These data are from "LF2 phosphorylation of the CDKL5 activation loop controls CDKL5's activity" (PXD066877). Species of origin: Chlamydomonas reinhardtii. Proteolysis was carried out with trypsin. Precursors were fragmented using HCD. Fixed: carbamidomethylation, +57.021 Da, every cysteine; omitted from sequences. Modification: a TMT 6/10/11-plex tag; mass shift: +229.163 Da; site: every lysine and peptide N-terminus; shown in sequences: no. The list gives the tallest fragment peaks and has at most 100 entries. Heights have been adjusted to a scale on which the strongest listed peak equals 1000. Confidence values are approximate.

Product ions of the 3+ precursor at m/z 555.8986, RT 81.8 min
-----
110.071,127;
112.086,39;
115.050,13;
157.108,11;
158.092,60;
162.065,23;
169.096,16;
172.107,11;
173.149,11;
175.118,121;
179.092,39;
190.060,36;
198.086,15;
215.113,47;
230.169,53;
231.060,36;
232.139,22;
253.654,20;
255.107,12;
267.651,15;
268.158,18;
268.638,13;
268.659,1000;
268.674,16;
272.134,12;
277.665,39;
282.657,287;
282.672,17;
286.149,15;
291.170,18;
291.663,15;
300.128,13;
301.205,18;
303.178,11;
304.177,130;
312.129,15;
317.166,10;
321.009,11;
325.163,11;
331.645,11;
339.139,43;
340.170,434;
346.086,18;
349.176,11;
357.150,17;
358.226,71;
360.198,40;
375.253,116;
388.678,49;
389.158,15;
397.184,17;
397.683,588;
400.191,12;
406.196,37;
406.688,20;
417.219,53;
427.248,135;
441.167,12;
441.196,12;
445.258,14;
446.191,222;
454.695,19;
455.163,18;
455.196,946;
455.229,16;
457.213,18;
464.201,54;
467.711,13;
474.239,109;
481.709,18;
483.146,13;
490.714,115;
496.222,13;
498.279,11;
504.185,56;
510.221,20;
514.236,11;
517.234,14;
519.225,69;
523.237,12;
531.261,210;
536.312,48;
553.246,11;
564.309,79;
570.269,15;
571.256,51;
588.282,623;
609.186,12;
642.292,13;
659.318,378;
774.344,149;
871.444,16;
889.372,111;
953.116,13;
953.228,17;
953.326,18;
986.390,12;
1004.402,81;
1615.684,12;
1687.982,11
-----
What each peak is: y1 175.118; y2 232.139; y3 303.178; y4 360.198; y5 417.219; y6 474.239; y7 531.261; y8 588.282; y9 659.318; y10 774.344; y11 889.372; y12 1004.402; b1 301.205; b2 358.226; b4^2+ 331.645; b5^2+ 389.158; b7^2+ 504.185; y1-H2O 157.108; y1-NH3 158.092; y2-NH3 215.113; y3-NH3 286.149; y5-NH3 400.191; y6-NH3 457.213; y7-NH3 514.236; y8-NH3 571.256; y9-NH3 642.292; y12-H2O 986.390; b3-H3PO4 427.248; b4-H3PO4 564.309; b4-H3PO4^2+ 282.657; b5-H3PO4^2+ 340.170; b6-H3PO4^2+ 397.683; b7-H3PO4^2+ 455.196; b8-H3PO4^2+ 490.714; b9-H3PO4^2+ 519.225; parent-H3PO4^3+ 523.237; GG internal 115.050; DD internal 231.060; DDD internal 346.086; HDDD internal 483.146; H immonium 110.071; R-NH3 immonium 112.086; tag ion 230.169
Proposed peptide: AGS(ph)HDDDAGGGGGAGR [almost certain, 99%]
PTMs: phosphorylation on S3
Calculated monoisotopic mass: 1664.6743 Da
Precursor mass error: -0.2 ppm
Backbone bonds with an ion: 14 of 15
From protein: Uncharacterized protein (CHLRE_10g430700v5, A0A2K3D9U8)
Protein's organism: Chlamydomonas reinhardtii
Precursor neutral mass: 1664.674 Da